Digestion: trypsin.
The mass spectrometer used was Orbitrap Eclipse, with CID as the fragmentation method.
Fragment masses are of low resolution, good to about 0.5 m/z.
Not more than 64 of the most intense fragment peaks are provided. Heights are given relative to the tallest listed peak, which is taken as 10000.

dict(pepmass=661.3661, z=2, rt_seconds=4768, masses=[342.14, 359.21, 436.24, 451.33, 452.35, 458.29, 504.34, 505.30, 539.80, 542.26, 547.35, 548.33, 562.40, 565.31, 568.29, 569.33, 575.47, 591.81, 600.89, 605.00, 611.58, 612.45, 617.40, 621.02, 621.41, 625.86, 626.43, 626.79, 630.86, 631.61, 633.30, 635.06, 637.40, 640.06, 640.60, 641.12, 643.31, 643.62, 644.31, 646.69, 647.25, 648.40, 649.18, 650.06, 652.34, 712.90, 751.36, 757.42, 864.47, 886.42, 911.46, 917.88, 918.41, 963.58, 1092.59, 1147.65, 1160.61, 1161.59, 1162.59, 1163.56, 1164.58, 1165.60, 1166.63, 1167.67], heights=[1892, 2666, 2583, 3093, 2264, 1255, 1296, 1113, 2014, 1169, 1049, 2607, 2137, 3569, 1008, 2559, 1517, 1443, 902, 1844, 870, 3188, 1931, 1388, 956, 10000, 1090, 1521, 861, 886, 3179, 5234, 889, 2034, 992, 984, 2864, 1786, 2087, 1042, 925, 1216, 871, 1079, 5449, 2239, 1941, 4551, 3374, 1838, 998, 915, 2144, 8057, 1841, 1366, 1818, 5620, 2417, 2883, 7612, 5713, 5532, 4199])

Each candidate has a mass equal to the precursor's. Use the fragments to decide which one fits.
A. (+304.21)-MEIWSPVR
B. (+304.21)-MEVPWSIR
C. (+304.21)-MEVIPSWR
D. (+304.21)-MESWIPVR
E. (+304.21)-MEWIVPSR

Candidate E: (+304.21)-MEWIVPSR. Looking at matched b and y ions, we get 8 for A, 5 for B, 5 for C, 6 for D and 10 for E.

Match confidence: confident, 98%
Marked peaks:
y3-NH3	342.14
y3	359.21
b1	436.24
y4	458.29
b2-H2O	547.35
b2	565.31
parent-H2O²⁺	652.34
b3	751.36
y6	757.42
b4	864.47
y7	886.42
b5	963.58
b7	1147.65